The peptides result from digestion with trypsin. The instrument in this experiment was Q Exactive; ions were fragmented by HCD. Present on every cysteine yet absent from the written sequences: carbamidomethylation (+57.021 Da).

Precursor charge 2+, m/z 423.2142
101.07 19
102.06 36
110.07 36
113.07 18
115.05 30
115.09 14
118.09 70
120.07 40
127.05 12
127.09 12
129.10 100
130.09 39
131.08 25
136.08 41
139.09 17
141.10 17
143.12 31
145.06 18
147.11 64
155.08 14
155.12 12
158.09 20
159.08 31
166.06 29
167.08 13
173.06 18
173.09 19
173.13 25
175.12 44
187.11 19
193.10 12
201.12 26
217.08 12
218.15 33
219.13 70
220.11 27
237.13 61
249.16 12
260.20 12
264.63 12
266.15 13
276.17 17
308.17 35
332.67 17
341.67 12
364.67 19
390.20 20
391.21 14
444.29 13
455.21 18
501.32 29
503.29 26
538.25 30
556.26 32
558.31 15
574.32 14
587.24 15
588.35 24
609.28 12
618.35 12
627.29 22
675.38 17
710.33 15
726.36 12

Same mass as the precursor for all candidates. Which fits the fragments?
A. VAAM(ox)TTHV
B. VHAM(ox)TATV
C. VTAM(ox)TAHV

Option B. Counting the matched b and y ions gives 2 for A, 8 for B and 3 for C.

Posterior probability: 99%
Identified fragments:
y1 118.09
y2 219.13
b2 237.13
immonium H 110.07
b3 308.17
b5 556.26
y2-H2O 201.12
b6 627.29
b7²⁺ 364.67
b4 455.21
b7-H2O 710.33
b4-CH4SO 391.21